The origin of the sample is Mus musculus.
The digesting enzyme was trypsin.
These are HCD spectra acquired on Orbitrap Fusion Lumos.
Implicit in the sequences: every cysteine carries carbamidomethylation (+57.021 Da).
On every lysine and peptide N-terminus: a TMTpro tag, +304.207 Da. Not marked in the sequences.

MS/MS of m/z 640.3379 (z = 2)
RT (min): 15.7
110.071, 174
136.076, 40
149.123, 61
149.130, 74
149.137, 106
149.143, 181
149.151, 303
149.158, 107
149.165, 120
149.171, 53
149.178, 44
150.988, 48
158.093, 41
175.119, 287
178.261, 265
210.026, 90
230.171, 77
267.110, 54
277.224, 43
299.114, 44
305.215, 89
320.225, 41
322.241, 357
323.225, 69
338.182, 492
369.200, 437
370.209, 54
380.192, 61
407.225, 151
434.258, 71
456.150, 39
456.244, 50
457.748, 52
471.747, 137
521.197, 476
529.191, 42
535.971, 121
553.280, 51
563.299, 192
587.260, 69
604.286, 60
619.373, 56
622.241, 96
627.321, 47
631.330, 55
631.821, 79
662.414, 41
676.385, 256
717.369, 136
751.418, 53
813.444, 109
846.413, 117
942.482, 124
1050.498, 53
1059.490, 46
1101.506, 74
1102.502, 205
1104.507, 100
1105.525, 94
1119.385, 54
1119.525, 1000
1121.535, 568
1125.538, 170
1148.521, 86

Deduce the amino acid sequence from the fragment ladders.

The precursor's neutral mass is 1278.661 Da, given m/z 640.3379 and charge 2+.

We read the y series from the C-terminus, starting from water plus a proton (19.018):
y1 175.119: +156.101 = R
y2 338.182: +163.063 = Y
y4 604.286: +266.104 = a mass that would fit E + H
y5 717.369: +113.083 = L/I
y6 846.413: +129.044 = E
Taking the last y ion from MH+ leaves 433.26 = E with the terminal +304.21

Stepping through the b ions from the N-terminus, beginning from a proton (1.007):
b1 434.258: +433.251 = E with the terminal +304.21
b2 563.299: +129.041 = E
b3 676.385: +113.086 = L/I
b4 813.444: +137.059 = H
b5 942.482: +129.038 = E
How far from the last b ion to MH+ minus water? 319.18 = a mass that would fit R + Y

Peptide match EEIHEYR; calc. mass 1278.653 Da. The steps do not tell L from I, so the letters chosen there are not shown by the ladders.

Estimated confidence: 99%
Ion assignments: y1 +R (175.119) | y2 +Y (338.182) | y4 +HE (604.286) | y5 +I (717.369) | y6 +E (846.413) | b1 +E (434.258) | b2 +E (563.299) | b3 +I (676.385) | b4 +H (813.444) | b4^2 (407.225) | b5 +E (942.482) | b5^2 (471.747) | b6^2 +Y (553.280) | y1-NH3 (158.093) | y4-NH3 (587.260) | precursor-H2O^2 (631.330) | precursor-NH3^2 (631.821) | int. EIH (380.192) | imm(H) (110.071) | imm(Y) (136.076) | tag ion (305.215)